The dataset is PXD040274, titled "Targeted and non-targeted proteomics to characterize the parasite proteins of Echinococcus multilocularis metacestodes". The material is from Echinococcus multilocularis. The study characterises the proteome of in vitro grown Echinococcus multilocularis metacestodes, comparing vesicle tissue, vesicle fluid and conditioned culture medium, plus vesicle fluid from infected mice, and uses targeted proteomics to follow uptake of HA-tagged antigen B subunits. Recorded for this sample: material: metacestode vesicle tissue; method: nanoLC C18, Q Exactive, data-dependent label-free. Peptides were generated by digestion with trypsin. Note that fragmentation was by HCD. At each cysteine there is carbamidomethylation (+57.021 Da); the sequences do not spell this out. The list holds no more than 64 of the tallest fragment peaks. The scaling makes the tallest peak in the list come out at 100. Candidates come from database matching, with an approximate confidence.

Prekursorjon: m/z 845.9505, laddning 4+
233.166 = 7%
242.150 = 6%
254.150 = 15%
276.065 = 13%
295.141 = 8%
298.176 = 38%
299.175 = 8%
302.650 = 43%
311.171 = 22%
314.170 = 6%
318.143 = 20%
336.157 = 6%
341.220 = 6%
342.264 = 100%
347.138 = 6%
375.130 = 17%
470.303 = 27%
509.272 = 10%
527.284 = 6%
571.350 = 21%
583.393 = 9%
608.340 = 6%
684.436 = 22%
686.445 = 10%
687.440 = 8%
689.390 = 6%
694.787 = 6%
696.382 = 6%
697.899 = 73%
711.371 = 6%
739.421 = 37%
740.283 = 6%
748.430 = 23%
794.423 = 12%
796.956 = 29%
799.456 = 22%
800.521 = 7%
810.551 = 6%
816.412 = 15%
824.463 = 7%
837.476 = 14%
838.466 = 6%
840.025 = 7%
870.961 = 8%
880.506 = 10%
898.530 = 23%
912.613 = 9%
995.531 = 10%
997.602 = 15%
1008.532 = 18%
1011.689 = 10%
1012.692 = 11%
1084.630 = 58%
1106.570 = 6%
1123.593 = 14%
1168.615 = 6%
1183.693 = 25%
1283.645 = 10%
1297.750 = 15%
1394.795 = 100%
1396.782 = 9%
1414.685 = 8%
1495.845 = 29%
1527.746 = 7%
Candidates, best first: {"STFIAGPQVTLADLQVIVLMDTMDKFLANTK": "low, 60%", "something else": "low, 40%"}
Matched peaks:
| m/z | ion |
|---|---|
| 318.143 | b3-H2O |
| 336.157 | b3 |
| 1168.615 | y10 |
| 1283.645 | y11 |
| 1414.685 | y12 |